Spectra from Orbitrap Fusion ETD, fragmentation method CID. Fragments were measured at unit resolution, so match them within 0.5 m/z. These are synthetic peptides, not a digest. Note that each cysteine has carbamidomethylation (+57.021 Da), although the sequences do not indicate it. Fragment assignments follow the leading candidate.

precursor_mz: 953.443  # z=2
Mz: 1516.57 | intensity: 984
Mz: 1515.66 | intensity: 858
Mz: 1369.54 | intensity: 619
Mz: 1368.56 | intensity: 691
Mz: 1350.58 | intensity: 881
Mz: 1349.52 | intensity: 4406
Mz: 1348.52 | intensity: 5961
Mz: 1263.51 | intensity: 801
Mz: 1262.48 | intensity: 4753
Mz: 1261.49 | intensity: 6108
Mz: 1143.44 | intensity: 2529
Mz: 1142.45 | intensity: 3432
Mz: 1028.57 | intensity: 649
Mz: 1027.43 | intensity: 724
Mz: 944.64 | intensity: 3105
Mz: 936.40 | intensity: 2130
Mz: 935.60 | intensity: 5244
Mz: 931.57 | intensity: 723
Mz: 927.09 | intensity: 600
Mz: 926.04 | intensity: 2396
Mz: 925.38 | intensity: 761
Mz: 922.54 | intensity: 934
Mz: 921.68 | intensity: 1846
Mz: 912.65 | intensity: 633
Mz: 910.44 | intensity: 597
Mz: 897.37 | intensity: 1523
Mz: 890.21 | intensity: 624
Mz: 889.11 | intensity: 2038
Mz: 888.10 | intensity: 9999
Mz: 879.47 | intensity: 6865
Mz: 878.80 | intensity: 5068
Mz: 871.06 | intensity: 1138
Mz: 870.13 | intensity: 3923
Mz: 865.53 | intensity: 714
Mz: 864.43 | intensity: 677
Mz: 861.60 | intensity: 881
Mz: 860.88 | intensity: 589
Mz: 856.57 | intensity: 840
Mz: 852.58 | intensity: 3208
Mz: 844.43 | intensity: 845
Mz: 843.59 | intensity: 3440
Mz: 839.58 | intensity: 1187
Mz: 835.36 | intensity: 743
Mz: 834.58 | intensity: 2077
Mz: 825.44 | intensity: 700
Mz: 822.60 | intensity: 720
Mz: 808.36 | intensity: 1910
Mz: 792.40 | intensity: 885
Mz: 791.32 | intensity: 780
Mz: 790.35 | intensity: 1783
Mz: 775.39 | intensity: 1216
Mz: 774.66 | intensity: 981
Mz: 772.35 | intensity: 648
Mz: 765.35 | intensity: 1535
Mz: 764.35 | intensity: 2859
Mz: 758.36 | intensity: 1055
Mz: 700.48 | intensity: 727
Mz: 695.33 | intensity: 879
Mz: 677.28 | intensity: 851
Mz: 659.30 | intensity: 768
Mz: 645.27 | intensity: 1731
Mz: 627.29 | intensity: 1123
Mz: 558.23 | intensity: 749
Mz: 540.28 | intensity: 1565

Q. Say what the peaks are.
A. 764.35 y7, 879.47 y8, 1261.49 y11, 1348.52 y12, 839.58 y15 2+, 558.23 b5, 645.27 b6, 1027.43 b9, 1142.45 b10, 1368.56 b12, 1515.66 b13, 758.36 b13 2+, 852.58 b15 2+, 888.10 b16 2+, 540.28 b5-H2O, 627.29 b6-H2O, 944.64 prec-H2O 2+, 765.35 y7 isotope, 1143.44 b10 isotope, 1262.48 y11 isotope, 1349.52 y12 isotope, 1369.54 b12 isotope, 1516.57 b13 isotope

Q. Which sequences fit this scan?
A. DLESLSPREDPEM[Oxidation]STAL
ID confidence: firm
Next best: nothing close